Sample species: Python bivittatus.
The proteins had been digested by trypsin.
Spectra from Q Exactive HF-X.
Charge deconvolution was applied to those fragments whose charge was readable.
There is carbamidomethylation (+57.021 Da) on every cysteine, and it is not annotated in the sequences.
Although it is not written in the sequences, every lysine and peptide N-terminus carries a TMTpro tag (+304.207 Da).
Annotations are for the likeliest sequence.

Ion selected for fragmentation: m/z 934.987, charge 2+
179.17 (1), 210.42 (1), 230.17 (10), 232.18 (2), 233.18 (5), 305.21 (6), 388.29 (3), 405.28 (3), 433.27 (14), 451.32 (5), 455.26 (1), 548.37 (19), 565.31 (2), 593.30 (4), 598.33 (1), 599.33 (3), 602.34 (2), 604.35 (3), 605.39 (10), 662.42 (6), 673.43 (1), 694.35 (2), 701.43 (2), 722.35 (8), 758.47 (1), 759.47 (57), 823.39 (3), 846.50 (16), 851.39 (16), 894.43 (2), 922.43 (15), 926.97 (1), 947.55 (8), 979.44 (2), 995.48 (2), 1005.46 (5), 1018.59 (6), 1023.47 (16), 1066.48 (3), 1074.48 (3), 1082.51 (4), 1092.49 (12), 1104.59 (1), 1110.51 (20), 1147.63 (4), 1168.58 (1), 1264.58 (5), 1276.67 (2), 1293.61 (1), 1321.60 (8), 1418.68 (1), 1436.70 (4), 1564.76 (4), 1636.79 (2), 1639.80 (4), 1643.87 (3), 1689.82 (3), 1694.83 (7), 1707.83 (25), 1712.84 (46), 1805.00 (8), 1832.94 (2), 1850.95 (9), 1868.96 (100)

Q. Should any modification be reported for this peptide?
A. No modification to report.

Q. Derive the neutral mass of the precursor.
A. Using (m/z − 1.00728) × 2, the mass is 1867.959 Da.

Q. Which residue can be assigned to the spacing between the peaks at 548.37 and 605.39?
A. Subtraction gives 57.02, which matches the residue mass of glycine (G) (57.02).

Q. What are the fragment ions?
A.
451.32 → y1 +K
548.37 → y2 +P
605.39 → y3 +G
662.42 → y4 +G
759.47 → y5 +P
846.50 → y6 +S
947.55 → y7 +T
1018.59 → y8 +A
1147.63 → y9 +E
1276.67 → y10 +E
1436.70 → y11 +C
433.27 → b1 +Q
593.30 → b2 +C
722.35 → b3 +E
851.39 → b4 +E
922.43 → b5 +A
1023.47 → b6 +T
1110.51 → b7 +S
1264.58 → b9 +PG
1321.60 → b10 +G
1005.46 → b6-H2O
1092.49 → b7-H2O
405.28 → a1
565.31 → a2
694.35 → a3
823.39 → a4
894.43 → a5
995.48 → a6
1082.51 → a7
1293.61 → a10
1868.96 → precursor
305.21 → whole tag

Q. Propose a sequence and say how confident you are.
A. QCEEATSPGGPK (confidence 0.99)